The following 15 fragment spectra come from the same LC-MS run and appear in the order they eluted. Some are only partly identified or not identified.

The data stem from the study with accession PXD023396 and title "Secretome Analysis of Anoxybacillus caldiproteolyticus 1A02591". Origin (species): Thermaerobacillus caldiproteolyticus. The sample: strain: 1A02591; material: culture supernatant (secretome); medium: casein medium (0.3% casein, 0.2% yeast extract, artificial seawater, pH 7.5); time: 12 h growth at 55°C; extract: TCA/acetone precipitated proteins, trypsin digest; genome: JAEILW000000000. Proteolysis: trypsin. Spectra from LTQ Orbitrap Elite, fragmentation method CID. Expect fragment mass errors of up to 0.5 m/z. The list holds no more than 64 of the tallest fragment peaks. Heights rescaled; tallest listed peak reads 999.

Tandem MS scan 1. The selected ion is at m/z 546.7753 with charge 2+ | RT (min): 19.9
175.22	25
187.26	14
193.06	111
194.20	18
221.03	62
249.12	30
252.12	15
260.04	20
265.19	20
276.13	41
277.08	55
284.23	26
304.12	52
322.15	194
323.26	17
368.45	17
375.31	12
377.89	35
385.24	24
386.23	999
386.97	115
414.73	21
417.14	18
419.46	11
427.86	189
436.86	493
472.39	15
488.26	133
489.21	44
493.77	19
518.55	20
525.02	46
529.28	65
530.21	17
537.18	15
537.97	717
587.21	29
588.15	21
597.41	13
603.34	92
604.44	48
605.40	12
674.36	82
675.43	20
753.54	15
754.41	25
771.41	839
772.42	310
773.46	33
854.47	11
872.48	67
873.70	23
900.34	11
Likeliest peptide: GYTPADANKR
Confidence: very high
Modifications: none; Bonds covered: 6 of 9; Organism: Thermaerobacillus caldiproteolyticus; Measured neutral mass: 1091.536 Da
Fragment matches: y1 +R at 175.22, y4 +ANK at 488.26, y5 +D at 603.34, y6 +A at 674.36, y7 +P at 771.41, y7^2 at 386.23, y8 +T at 872.48, y8^2 at 436.86, b2 +GY at 221.03, b3 +T at 322.15, y7-NH3 at 754.41, y8-H2O^2 at 427.86, b3-H2O at 304.12, b6-H2O at 587.21, a2 at 193.06, p-H2O^2 at 537.97, y4 iso1 at 489.21, y5 iso1 at 604.44, y6 iso1 at 675.43, y7 iso1 at 772.42

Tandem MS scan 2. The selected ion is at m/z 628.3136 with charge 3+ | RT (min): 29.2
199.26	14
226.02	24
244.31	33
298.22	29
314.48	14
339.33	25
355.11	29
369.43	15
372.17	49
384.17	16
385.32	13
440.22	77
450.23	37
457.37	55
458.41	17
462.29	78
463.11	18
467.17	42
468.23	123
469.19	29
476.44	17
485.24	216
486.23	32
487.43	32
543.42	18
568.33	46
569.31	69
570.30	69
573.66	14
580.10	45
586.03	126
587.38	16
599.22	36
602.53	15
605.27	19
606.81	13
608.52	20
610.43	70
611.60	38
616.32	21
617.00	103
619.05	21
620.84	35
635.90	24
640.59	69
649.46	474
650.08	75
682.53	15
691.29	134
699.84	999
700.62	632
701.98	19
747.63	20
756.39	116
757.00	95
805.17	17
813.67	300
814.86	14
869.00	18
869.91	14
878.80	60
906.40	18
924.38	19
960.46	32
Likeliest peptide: AGENITGTTDSHPDAIRK
Confidence: very high
Modifications: none; Bonds covered: 8 of 17; Organism: Thermaerobacillus caldiproteolyticus; Measured neutral mass: 1881.919 Da
Fragment matches: y4 at 487.43, y4^2 at 244.31, y8^2 at 462.29, y10^2 +TD at 570.30, y11^2 +T at 620.84, y12^2 +G at 649.46, y13^2 +T at 699.84, y14^2 +I at 756.39, y15^2 +N at 813.67, b4 at 372.17, b5 +I at 485.24, b10 at 960.46, b4-NH3 at 355.11, b5-NH3 at 468.23, b6-H2O at 568.33, b6-NH3 at 569.31, y16^3 or b6 at 586.03, y13-H2O^2 or y13-NH3^2 at 691.29, b5-NH3 iso1 at 469.19, b5 iso1 at 486.23

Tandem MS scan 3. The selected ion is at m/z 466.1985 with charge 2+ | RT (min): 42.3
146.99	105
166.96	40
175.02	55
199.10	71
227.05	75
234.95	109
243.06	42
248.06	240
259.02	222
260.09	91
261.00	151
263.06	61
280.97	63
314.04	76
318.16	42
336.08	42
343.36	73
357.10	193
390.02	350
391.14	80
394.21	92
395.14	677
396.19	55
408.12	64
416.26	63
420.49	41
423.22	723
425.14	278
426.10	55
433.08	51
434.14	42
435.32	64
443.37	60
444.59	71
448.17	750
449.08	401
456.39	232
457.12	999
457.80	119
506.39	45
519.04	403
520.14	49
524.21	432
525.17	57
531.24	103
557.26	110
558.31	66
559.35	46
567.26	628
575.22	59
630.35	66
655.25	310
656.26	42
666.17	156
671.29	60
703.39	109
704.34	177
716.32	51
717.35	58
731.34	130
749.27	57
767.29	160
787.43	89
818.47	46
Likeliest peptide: EMM(ox)EFTK
Confidence: moderate
Next best: EM(ox)MEFTK - very low
The peaks do not settle the modification site.
Organism: Thermaerobacillus caldiproteolyticus; Measured neutral mass: 930.382 Da
Fragment matches (first sequence): y1 +K at 146.99, y2 +T at 248.06, y3 +F at 395.14, y4 +E at 524.21, y5 +M(ox) at 671.29, y5^2 at 336.08, b2 +EM at 261.00, b3 +M(ox) at 408.12, b2-H2O at 243.06, b3-H2O at 390.02, b4-H2O at 519.04, b5-H2O at 666.17, b6-H2O at 767.29, p-H2O^2 at 457.12, b3-H2O iso1 at 391.14, y3 iso1 at 396.19, b4-H2O iso1 at 520.14, y4 iso1 at 525.17

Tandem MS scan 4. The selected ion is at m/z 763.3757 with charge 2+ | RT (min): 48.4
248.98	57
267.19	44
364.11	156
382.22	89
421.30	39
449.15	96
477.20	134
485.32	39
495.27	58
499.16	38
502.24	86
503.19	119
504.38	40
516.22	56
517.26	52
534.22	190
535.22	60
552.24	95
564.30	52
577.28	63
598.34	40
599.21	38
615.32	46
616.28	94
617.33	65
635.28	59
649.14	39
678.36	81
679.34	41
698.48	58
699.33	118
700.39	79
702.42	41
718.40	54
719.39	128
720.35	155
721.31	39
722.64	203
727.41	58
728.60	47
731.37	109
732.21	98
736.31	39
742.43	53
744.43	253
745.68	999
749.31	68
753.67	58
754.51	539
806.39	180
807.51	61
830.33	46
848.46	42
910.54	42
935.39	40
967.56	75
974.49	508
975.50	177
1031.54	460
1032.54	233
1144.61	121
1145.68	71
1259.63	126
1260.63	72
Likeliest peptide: EHDLGPAGATGVM(ox)VR
Confidence: very high
Modifications: oxidation on M13; Bonds covered: 9 of 14; Organism: Thermaerobacillus caldiproteolyticus; Measured neutral mass: 1524.737 Da
Fragment matches: y3 +M(ox)VR at 421.30, y5 +GV at 577.28, y6 +T at 678.36, y8 +GA at 806.39, y10 +PA at 974.49, y11 +G at 1031.54, y12 +L at 1144.61, y13 +D at 1259.63, y14^2 +H at 699.33, b2 +EH at 267.19, b3 +D at 382.22, b4 +L at 495.27, b5 +G at 552.24, b7 +PA at 720.35, b9 +GA at 848.46, y4-H2O at 502.24, y4-NH3 at 503.19, y7-H2O at 731.37, b3-H2O at 364.11, b4-H2O at 477.20, b5-H2O at 534.22, b7-H2O at 702.42, b9-H2O at 830.33, p-H2O^2 at 754.51, y4-NH3 iso1 at 504.38, y6 iso1 at 679.34, b7 iso1 at 721.31, y8 iso1 at 807.51, y10 iso1 at 975.50, y11 iso1 at 1032.54, y12 iso1 at 1145.68, y13 iso1 at 1260.63

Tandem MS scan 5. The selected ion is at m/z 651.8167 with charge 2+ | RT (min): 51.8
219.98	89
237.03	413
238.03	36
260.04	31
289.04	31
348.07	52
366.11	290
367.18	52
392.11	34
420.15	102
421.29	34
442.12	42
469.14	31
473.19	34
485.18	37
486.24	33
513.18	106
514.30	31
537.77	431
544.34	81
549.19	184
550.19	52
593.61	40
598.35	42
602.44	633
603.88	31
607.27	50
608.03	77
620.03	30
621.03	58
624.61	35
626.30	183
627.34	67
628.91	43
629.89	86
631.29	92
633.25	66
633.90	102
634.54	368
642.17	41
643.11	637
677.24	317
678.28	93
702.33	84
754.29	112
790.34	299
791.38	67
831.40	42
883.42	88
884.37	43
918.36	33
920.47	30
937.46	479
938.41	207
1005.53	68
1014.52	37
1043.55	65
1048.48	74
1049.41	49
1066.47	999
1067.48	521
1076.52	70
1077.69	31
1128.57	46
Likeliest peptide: VHEFLQEMNR
Confidence: very high
Modifications: none; Bonds covered: 9 of 9; Organism: Thermaerobacillus caldiproteolyticus; Measured neutral mass: 1301.619 Da
Fragment matches: y2 +NR at 289.04, y3 +M at 420.15, y4 +E at 549.19, y5 +Q at 677.24, y6 +L at 790.34, y7 +F at 937.46, y7^2 at 469.14, y8 +E at 1066.47, y9^2 +H at 602.44, b2 +VH at 237.03, b3 +E at 366.11, b4 +F at 513.18, b5 +L at 626.30, b6 +Q at 754.29, b7 +E at 883.42, b8 +M at 1014.52, b9 +N at 1128.57, y7-NH3 at 920.47, y8-H2O at 1048.48, b3-H2O at 348.07, a4 at 485.18, p-H2O^2 at 643.11, b3 iso1 at 367.18, y3 iso1 at 421.29, b4 iso1 at 514.30, y4 iso1 at 550.19, b5 iso1 at 627.34, y5 iso1 at 678.28, y6 iso1 at 791.38, b7 iso1 at 884.37, y7 iso1 at 938.41, y8 iso1 at 1067.48

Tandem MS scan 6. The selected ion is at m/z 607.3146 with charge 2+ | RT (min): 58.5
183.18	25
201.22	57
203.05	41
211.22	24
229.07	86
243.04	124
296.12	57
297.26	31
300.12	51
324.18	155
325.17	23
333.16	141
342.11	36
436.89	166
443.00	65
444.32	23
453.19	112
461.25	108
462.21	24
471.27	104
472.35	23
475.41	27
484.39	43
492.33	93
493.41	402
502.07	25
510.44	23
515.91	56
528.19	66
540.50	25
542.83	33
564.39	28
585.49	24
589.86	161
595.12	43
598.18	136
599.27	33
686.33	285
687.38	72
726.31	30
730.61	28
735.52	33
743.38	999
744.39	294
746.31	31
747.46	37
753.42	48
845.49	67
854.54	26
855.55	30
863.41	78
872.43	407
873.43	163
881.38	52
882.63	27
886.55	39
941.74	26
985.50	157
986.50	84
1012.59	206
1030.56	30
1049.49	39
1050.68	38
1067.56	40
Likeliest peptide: EVIEGPQQWK
Confidence: very high
Modifications: none; Bonds covered: 7 of 9; Organism: Thermaerobacillus caldiproteolyticus; Measured neutral mass: 1212.615 Da
Fragment matches: y2 +WK at 333.16, y3 +Q at 461.25, y5 +PQ at 686.33, y6 +G at 743.38, y7 +E at 872.43, y7^2 at 436.89, y8 +I at 985.50, y8^2 at 493.41, y9^2 +V at 542.83, b2 +EV at 229.07, b3 +I at 342.11, b4 +E at 471.27, b5 +G at 528.19, b7 +PQ at 753.42, b8 +Q at 881.38, y6-NH3 at 726.31, b2-H2O at 211.22, b3-H2O at 324.18, b4-H2O at 453.19, b8-H2O at 863.41, b9-H2O at 1049.49, a2 at 201.22, p-H2O^2 at 598.18, y3 iso1 at 462.21, b4 iso1 at 472.35, y5 iso1 at 687.38, y6 iso1 at 744.39, y7 iso1 at 873.43, y8 iso1 at 986.50

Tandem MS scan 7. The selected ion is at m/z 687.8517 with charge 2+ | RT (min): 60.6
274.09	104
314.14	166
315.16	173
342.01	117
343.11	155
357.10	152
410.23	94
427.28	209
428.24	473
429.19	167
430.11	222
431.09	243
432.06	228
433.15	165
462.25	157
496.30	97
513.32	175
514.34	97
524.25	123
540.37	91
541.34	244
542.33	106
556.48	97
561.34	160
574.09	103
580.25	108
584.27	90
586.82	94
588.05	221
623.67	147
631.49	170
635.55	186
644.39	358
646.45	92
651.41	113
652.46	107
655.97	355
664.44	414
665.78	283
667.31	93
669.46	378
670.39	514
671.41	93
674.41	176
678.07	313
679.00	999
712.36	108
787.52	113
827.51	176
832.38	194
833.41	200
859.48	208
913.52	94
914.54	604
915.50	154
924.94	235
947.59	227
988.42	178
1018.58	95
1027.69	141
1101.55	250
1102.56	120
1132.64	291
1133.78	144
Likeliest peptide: IENAC(cam)IIVEEGK
Confidence: very high
Modifications: carbamidomethylation on C5; Bonds covered: 8 of 11; Organism: Thermaerobacillus caldiproteolyticus; Measured neutral mass: 1373.689 Da
Fragment matches: y4 at 462.25, y5 +V at 561.34, y6 +I at 674.41, y7 +I at 787.52, y8 +C(cam) at 947.59, y9 +A at 1018.58, y10 +N at 1132.64, y11^2 +E at 631.49, b3 +IEN at 357.10, b4 +A at 428.24, b8 at 913.52, y3-H2O at 315.16, b4-H2O at 410.23, p-H2O^2 at 679.00, b4 iso1 at 429.19, y10 iso1 at 1133.78

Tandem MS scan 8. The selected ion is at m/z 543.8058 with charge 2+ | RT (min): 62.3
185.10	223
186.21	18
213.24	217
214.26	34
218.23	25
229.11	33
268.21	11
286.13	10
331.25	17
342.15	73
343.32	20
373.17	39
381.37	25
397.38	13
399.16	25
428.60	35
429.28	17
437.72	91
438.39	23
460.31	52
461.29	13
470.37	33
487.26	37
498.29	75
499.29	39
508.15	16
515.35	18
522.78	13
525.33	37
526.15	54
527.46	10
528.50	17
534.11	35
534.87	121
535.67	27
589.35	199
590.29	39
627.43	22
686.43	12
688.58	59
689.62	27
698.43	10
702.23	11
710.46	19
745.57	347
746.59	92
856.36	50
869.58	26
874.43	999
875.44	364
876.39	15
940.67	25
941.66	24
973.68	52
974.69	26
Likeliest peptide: LVEGVEELAK
Confidence: very high
Modifications: none; Bonds covered: 8 of 9; Organism: Thermaerobacillus caldiproteolyticus; Measured neutral mass: 1085.597 Da
Fragment matches: y2 +AK at 218.23, y4 +EL at 460.31, y5 +E at 589.35, y6 +V at 688.58, y7 +G at 745.57, y8 +E at 874.43, y8^2 at 437.72, y9 +V at 973.68, y9^2 at 487.26, b2 +LV at 213.24, b3 +E at 342.15, b4 +G at 399.16, b5 +V at 498.29, b6 +E at 627.43, b8 +EL at 869.58, b9 +A at 940.67, y8-H2O at 856.36, b4-H2O at 381.37, a2 at 185.10, a5 at 470.37, p-H2O^2 at 534.87, y4 iso1 at 461.29, y5 iso1 at 590.29, y6 iso1 at 689.62, y7 iso1 at 746.59, y8 iso1 at 875.44, y9 iso1 at 974.69

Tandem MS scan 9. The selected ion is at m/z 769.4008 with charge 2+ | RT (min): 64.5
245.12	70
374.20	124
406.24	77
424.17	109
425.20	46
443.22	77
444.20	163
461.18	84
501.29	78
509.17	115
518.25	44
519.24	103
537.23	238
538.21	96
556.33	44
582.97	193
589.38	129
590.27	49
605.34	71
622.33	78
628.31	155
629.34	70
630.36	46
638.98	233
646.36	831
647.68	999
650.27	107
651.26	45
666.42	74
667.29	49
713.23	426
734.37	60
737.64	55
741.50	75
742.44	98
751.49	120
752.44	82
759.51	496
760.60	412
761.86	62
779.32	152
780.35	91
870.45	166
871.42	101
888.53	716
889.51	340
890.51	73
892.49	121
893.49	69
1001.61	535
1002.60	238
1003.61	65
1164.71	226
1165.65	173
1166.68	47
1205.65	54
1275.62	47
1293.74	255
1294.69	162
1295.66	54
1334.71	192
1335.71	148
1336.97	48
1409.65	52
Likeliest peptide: IMEYIEIGKQEGK
Confidence: very high
Modifications: none; Bonds covered: 11 of 12; Organism: Thermaerobacillus caldiproteolyticus; Measured neutral mass: 1536.787 Da
Fragment matches: y4 at 461.18, y5 +K at 589.38, y6 +G at 646.36, y7 +I at 759.51, y8 +E at 888.53, y9 +I at 1001.61, y9^2 at 501.29, y10 +Y at 1164.71, y10^2 at 582.97, y11 +E at 1293.74, y11^2 at 647.68, y12^2 +M at 713.23, b2 +IM at 245.12, b3 +E at 374.20, b4 +Y at 537.23, b5 +I at 650.27, b6 +E at 779.32, b7 +I at 892.49, b10 +GKQ at 1205.65, b11 +E at 1334.71, y4-H2O at 443.22, y4-NH3 at 444.20, y6-H2O at 628.31, y7-H2O at 741.50, y7-NH3 at 742.44, y8-H2O at 870.45, y11-H2O at 1275.62, b4-H2O at 519.24, a5 at 622.33, b4 iso1 at 538.21, y5 iso1 at 590.27, b5 iso1 at 651.26, b6 iso1 at 780.35, y8-H2O iso1 at 871.42, y8 iso1 at 889.51, b7 iso1 at 893.49, y9 iso1 at 1002.60, y10 iso1 at 1165.65, y11 iso1 at 1294.69, b11 iso1 at 1335.71

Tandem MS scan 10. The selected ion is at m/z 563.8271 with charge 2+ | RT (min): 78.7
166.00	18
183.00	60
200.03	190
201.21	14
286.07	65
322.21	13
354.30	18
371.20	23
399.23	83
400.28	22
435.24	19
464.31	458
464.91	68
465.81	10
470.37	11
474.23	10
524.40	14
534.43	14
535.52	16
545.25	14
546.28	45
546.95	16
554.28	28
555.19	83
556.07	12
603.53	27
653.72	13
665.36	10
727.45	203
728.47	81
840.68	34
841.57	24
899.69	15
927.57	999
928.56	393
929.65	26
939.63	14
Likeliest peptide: AQPNIETILK
Confidence: high
Modifications: none; Bonds covered: 2 of 9; Organism: Thermaerobacillus caldiproteolyticus; Measured neutral mass: 1125.640 Da
Fragment matches: y5 at 603.53, y8 +PNI at 927.57, y8^2 at 464.31, b2 +AQ at 200.03, b2-NH3 at 183.00, y8 iso1 at 928.56

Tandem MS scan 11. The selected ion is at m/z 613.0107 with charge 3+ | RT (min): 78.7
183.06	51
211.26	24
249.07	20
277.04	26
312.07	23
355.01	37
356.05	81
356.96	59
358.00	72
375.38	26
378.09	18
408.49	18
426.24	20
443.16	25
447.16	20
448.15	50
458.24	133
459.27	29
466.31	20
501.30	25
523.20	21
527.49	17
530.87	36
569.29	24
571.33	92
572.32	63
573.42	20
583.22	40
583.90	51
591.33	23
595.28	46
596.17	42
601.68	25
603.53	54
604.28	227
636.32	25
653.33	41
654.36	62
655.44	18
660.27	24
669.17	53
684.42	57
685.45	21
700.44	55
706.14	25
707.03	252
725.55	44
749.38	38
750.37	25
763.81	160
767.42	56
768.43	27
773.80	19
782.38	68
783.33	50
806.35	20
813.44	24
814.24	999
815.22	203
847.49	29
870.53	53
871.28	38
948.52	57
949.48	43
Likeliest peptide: PITNPSREEIAQILQK
Confidence: very high
Modifications: none; Bonds covered: 9 of 15; Organism: Thermaerobacillus caldiproteolyticus; Measured neutral mass: 1836.010 Da
Fragment matches: y4 at 501.30, y6 +AQ at 700.44, y7 +I at 813.44, y13^2 at 763.81, y14^2 +T at 814.24, y15^2 +I at 870.53, b2 +PI at 211.26, b3 +T at 312.07, b4 +N at 426.24, b5 +P at 523.20, b10^2 at 569.29, b13^2 +AQI at 725.55, b7-NH3 at 749.38, a2 at 183.06

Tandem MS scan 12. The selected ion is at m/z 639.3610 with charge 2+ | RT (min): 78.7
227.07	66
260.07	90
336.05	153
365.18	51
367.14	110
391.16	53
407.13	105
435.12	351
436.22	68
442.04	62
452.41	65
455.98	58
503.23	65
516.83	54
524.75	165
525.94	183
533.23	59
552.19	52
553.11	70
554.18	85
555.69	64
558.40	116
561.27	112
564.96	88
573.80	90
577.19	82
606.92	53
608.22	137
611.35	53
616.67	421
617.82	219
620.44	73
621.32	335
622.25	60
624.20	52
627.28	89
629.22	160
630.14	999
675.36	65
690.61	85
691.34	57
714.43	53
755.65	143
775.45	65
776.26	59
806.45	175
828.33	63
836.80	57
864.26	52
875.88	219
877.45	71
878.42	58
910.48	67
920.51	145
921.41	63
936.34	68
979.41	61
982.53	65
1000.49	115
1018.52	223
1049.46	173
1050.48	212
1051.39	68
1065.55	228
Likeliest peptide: LVTSASTGGIMKI
Confidence: very high
Modifications: none; Bonds covered: 6 of 12; Organism: Thermaerobacillus caldiproteolyticus; Measured neutral mass: 1276.707 Da
Fragment matches: y2 +KI at 260.07, y3 +M at 391.16, y5 +GI at 561.27, y8 +STG at 806.45, y9 +A at 877.45, y11 +TS at 1065.55, b11 at 1018.52, b11-H2O at 1000.49, b12^2 or y12-H2O^2 at 573.80, p-H2O^2 at 630.14

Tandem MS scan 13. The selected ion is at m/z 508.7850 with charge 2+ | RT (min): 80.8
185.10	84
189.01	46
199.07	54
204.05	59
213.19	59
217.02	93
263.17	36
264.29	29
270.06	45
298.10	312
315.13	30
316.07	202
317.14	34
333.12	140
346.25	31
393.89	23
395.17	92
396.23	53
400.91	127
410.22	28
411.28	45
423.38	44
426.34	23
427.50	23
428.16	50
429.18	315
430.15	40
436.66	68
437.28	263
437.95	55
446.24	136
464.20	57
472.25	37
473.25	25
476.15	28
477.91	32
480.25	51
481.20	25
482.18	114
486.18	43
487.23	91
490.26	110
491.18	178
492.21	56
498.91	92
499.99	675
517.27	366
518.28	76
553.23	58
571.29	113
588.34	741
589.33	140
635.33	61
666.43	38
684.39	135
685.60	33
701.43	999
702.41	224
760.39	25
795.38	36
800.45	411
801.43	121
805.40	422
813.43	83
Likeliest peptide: DTVIAALEGK
Confidence: very high
Modifications: none; Bonds covered: 7 of 9; Organism: Thermaerobacillus caldiproteolyticus; Measured neutral mass: 1015.555 Da
Fragment matches: y2 +GK at 204.05, y3 +E at 333.12, y4 +L at 446.24, y5 +A at 517.27, y6 +A at 588.34, y7 +I at 701.43, y8 +V at 800.45, y8^2 at 400.91, b2 +DT at 217.02, b3 +V at 316.07, b4 +I at 429.18, b6 +AA at 571.29, b7 +L at 684.39, b8 +E at 813.43, y3-H2O at 315.13, b2-H2O at 199.07, b3-H2O at 298.10, b4-H2O at 411.28, b5-H2O at 482.18, b6-H2O at 553.23, b7-H2O at 666.43, b8-H2O at 795.38, a2 at 189.01, a5 at 472.25, p-H2O^2 at 499.99, b4 iso1 at 430.15, y5 iso1 at 518.28, y6 iso1 at 589.33, y7 iso1 at 702.41, y8 iso1 at 801.43

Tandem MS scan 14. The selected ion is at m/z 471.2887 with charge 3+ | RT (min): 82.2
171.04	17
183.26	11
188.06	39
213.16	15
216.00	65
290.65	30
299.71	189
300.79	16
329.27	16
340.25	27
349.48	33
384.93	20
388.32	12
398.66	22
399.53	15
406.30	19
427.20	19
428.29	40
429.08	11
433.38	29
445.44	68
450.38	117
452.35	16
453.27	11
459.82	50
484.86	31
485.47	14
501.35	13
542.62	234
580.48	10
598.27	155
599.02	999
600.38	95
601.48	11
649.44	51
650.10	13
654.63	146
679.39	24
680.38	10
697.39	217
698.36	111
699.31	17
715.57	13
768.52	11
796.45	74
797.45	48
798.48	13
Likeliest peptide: NTLDISAVPILKK
Confidence: very high
Modifications: none; Bonds covered: 8 of 12; Organism: Thermaerobacillus caldiproteolyticus; Measured neutral mass: 1410.844 Da
Fragment matches: y5 at 598.27, y5^2 at 299.71, y6 +V at 697.39, y7^2 +A at 384.93, y8^2 +S at 428.29, y9^2 +I at 484.86, y10^2 +D at 542.62, y11^2 +L at 599.02, y12^2 +T at 649.44, y12^3 at 433.38, b2 +NT at 216.00, b8-H2O^2 at 398.66, a2 at 188.06, y6 iso1 at 698.36

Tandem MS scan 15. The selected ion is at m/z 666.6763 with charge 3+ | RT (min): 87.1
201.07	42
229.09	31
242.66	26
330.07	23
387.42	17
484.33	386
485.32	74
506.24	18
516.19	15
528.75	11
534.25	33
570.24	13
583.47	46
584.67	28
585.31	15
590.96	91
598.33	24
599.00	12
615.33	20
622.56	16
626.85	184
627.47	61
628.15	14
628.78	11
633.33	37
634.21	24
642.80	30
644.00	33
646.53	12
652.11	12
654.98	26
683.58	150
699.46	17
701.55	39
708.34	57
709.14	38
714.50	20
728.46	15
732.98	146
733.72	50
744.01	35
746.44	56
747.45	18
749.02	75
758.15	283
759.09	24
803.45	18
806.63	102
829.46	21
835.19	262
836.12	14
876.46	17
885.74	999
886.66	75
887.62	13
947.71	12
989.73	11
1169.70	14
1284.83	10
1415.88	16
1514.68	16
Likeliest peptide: DITGFVLGGHGDDMVPLVR
Confidence: very high
Modifications: none; Bonds covered: 10 of 18; Organism: Thermaerobacillus caldiproteolyticus; Measured neutral mass: 1997.007 Da
Fragment matches: y4 at 484.33, y4^2 at 242.66, y5 +V at 583.47, y7 +DM at 829.46, y11^2 at 598.33, y12^2 +G at 626.85, y13^2 +L at 683.58, y14^2 +V at 732.98, y16^2 +GF at 835.19, y17^2 +T at 885.74, y17^3 at 590.96, b2 +DI at 229.09, b3 +T at 330.07, b5 +GF at 534.25, b6 +V at 633.33, b7 +L at 746.44, b8 +G at 803.45, b13^2 at 642.80, b14^2 +M at 708.34, b15 +V at 1514.68, b15^2 at 758.15, b6-H2O at 615.33, b15-H2O^2 at 749.02, a2 at 201.07, y15^2 or b16^2 at 806.63, y4 iso1 at 485.32, b7 iso1 at 747.45